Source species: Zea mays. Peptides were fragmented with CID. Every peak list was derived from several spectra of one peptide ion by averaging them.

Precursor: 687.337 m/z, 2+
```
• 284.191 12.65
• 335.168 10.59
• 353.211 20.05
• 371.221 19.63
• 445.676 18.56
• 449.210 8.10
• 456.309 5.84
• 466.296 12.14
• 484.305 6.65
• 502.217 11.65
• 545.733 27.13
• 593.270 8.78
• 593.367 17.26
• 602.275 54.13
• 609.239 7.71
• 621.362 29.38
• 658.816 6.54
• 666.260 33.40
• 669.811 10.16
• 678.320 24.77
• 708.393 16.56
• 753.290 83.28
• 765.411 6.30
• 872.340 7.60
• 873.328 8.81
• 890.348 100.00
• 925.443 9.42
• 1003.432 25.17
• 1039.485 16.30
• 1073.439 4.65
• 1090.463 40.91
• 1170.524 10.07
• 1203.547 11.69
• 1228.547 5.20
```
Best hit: GILSLHSGC(cam)NMGK
Estimated probability: 99%
Mods: carbamidomethylation on C9
Calculated mass: 1372.6591 Da
Bonds covered: 11 of 12
Order not fixed by the main ion series: G12-K13
Fragment matches:
335.17: y3
449.21: y4
609.24: y5
666.26: y6
753.29: y7
890.35: y8
445.68: y8++
1003.43: y9
502.22: y9++
1090.46: y10
545.73: y10++
1203.55: y11
602.28: y11++
658.82: y12++
284.19: b3
371.22: b4
484.31: b5
621.36: b6
708.39: b7
765.41: b8
925.44: b9
1039.49: b10
1170.52: b11
872.34: y8-H2O
873.33: y8-NH3
1073.44: y10-NH3
593.27: y11-H2O++
353.21: b4-H2O
466.30: b5-H2O
456.31: a5
593.37: a6
678.32: precursor-H2O++